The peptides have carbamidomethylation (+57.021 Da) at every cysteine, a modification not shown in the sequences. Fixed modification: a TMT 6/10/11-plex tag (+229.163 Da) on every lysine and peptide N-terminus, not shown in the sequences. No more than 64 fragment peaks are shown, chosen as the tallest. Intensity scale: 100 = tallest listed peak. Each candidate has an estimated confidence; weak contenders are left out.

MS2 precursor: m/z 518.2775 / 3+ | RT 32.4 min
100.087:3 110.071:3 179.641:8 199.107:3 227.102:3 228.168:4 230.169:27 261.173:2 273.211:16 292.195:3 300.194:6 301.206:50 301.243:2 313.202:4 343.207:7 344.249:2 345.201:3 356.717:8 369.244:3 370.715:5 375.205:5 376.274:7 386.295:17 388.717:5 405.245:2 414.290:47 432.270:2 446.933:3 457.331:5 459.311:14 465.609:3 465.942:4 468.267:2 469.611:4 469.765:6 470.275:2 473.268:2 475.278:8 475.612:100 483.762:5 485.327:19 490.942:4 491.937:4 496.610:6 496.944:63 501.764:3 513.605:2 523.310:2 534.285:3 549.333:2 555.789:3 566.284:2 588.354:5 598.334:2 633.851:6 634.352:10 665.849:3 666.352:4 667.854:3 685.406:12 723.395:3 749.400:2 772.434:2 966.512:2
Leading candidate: RPM[Oxidation]SSPEM[Oxidation]K
Confidence in the match: 90%
PTMs: oxidation on M3 and oxidation on M8 | Chemical formula: C59[13C]8H115N15[15N]2O20S2 | Share of listed intensity explained: 27% | Bonds covered: 3 of 8 | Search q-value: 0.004 | Source protein: Host cell factor 1 (Hcfc1, Q61191) | Location: 2026-2034 | Residues the ladder does not order: R1-S5, P6-E7
Ions assigned: parent-64^3+ 496.944, intact tag 230.169, y2-64 459.311, y4-64 685.406, y3-18 634.352, y4-64^2+ 343.207, y1 376.274, y3-64 588.354, y4^2+ 375.205, y2 523.310, y4 749.400

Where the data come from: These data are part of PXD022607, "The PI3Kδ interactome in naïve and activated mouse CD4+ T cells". Sample from Mus musculus. Sample conditions: material: CD4+ T cell blasts; extract: streptavidin affinity purification; mixed: p110δ-AviTag vs control pull-down, unstimulated vs TCR-stimulated. The digest was prepared with trypsin. The measurements used Q Exactive Plus as the mass spectrometer and HCD for fragmentation.